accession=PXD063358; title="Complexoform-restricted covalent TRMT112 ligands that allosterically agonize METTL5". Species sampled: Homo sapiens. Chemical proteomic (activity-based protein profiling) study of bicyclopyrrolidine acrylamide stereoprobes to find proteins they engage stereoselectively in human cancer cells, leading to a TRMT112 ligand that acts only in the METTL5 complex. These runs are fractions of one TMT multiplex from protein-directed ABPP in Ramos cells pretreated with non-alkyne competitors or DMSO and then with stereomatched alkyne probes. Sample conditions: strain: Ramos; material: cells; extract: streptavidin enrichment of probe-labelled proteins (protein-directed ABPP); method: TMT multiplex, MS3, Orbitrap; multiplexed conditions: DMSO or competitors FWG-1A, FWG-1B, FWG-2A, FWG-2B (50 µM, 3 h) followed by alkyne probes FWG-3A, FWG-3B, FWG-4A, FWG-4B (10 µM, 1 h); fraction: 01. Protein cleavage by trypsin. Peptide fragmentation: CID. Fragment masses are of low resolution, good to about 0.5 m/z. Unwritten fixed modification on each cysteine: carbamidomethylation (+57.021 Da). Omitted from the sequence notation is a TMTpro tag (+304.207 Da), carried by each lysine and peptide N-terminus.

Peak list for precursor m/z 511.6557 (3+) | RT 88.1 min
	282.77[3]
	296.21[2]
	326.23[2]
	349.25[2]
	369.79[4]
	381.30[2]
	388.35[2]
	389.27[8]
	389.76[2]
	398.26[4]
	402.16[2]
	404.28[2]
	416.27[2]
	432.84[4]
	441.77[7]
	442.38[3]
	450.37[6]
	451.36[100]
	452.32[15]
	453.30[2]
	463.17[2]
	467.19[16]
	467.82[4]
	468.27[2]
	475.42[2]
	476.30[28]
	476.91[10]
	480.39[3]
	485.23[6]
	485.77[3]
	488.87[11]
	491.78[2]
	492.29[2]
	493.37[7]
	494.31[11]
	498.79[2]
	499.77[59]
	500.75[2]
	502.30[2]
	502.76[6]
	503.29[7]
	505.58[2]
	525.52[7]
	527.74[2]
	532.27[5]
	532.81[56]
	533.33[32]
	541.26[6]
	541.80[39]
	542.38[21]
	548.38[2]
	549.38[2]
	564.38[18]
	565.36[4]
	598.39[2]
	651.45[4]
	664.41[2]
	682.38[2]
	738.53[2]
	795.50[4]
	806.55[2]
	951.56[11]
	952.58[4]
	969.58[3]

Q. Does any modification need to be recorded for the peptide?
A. None to report.

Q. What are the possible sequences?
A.
1. YLTLSSIK (99%)

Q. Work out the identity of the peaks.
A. y(4)++ 369.79 | b(4)++ 398.26 | b(5)++ 441.77 | y(1) 451.36 | y(1) isotope 452.32 | b(6)-H2O++ 476.30 | y(6)++ 476.91 | y(7)++ 533.33 | b(7)++ 541.80 | y(2) 564.38 | y(2) isotope 565.36 | y(3) 651.45 | b(3) 682.38 | b(4) 795.50 | b(6)-H2O 951.56 | b(6) 969.58

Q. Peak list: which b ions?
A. b3, b4, b5, b6 and b7.

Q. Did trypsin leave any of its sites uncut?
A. No missed cleavages.